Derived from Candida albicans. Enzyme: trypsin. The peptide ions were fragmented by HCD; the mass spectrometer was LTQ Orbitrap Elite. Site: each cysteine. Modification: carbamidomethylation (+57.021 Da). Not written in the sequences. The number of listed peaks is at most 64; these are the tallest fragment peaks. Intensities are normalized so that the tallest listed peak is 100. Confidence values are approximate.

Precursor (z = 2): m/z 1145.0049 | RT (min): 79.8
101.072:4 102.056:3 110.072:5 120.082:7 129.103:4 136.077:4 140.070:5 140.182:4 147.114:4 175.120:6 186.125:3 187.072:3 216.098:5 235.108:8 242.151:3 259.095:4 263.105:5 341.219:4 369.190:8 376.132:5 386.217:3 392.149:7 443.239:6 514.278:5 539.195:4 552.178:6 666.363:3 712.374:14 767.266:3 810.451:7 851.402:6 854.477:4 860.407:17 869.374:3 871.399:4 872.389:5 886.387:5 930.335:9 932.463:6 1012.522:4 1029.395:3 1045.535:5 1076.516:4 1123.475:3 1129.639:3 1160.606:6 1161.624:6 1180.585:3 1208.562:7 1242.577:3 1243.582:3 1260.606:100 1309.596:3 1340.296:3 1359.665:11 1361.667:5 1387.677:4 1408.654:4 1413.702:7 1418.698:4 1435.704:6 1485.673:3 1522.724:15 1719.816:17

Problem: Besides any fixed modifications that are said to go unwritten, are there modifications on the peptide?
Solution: None.

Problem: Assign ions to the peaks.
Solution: 175.120 (y1 +R), 386.217 (y3 +PN), 443.239 (y4 +G), 514.278 (y5 +A), 712.374 (y7 +PT), 1076.516 (y11), 1260.606 (y13 +PS), 1359.665 (y14 +V), 1522.724 (y15 +Y), 263.105 (b2 +DF), 392.149 (b3 +E), 552.178 (b4 +C), 767.266 (b6 +SQ), 930.335 (b7 +Y), 1029.395 (b8 +V), 369.190 (y3-NH3), 1242.577 (y13-H2O), 1243.582 (y13-NH3), 1719.816 (y17-H2O), 860.407 (y17-H2O++), 235.108 (a2), 216.098 (internal SQ), 376.132 (internal CSQ), 539.195 (internal CSQY), 101.072 (imm. Q), 102.056 (imm. E), 120.082 (imm. F), 136.077 (imm. Y)

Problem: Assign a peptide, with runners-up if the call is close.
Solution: DFECSQYVPSGGSYPTAGPNR, very strong, 98%

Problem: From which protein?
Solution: ABC transporter CDR4 (CDR4, O74676), residues 712 to 732; it is shared, with other genes numbering 1.